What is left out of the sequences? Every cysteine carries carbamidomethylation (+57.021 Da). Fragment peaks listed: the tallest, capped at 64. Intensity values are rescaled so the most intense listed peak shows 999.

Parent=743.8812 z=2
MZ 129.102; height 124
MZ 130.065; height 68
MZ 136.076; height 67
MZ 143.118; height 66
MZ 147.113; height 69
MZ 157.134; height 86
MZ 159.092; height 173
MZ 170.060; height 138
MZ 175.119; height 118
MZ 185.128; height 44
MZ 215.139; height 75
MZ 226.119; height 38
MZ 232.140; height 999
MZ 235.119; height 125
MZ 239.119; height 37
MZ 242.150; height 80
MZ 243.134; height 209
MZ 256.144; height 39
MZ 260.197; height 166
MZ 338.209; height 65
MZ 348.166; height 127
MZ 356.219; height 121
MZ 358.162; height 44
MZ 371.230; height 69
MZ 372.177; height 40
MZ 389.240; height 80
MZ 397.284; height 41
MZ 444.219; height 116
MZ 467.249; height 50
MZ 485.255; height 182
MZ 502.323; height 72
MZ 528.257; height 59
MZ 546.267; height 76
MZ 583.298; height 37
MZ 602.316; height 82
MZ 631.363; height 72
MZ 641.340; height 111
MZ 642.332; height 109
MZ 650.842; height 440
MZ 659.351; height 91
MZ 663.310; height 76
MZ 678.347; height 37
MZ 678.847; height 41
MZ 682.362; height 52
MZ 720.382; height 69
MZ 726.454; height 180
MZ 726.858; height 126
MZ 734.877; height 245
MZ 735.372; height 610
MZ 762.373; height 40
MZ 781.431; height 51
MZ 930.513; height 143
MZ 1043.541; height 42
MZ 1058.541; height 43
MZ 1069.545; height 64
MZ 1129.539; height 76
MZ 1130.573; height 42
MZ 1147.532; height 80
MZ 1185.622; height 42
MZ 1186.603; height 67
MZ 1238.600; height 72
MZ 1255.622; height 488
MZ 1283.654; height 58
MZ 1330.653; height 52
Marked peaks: y1 (175.119) | y2 (232.140) | y4 (444.219) | y11++ (602.316) | y12++ (650.842) | b9 (1043.541) | b11 (1255.622) | y5-NH3 (583.298) | y6-NH3 (682.362) | y7-NH3 (781.431) | y9-NH3 (1058.541) | y11-H2O (1185.622) | y11-NH3 (1186.603) | y12-NH3 (1283.654) | y12-NH3++ (642.332) | b11-NH3 (1238.600) | a2 (256.144) | precursor-H2O++ (734.877) | precursor-NH3++ (735.372) | PGA internal (226.119) | immonium Y (136.076) | immonium W (159.092)
Potential peptides: {"WPGANYVVRPDGR": 0.90}
Mods: none | Chemical formula: C67H99N21O18 | Theoretical neutral mass: 1485.7477 Da | Precursor error: +0.1 ppm | Explained intensity: 52% | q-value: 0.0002 | Measured neutral mass: 1485.748 Da

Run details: Experimental condition: organism: Metallosphaera javensis; material: whole cells; treatment: none (host monoculture). Proteins were proteolysed with trypsin. How were the spectra acquired? On Orbitrap Exploris 480, using HCD.